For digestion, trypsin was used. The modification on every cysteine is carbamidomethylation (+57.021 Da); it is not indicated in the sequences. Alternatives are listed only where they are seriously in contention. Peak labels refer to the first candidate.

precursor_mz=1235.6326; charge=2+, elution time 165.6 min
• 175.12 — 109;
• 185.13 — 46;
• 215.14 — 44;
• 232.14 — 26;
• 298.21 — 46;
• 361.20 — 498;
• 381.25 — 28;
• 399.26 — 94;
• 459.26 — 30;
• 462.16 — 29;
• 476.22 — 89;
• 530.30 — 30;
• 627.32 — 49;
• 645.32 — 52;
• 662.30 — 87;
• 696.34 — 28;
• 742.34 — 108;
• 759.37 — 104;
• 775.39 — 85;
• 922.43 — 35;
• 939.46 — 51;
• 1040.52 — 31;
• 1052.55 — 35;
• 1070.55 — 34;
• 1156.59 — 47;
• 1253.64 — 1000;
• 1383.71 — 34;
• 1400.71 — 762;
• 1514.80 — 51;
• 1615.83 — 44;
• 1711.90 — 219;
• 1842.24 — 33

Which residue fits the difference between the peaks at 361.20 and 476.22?
The observed gap, 115.02, agrees with the residue mass of aspartate (D), 115.03.

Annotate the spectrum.
y1 175.12, y2 361.20, y3 476.22, y4 662.30, y5 775.39, y9 1156.59, y10 1253.64, y11 1400.71, y14 1711.90, b2 185.13, b3 298.21, b4 399.26, b5 530.30, b6 645.32, b7 759.37, b10 1070.55, b4-H2O 381.25, b7-NH3 742.34, b9-H2O 939.46, b10-H2O 1052.55, internal LT 215.14, internal LLTM 459.26, internal TMDN 462.16

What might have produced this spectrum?
ALLTMDNPTIFPGPQVLWDWR 0.99

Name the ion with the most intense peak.
You are looking at y10 at m/z 1253.64, which corresponds to the last 10 residues (PGPQVLWDWR), charge 1+.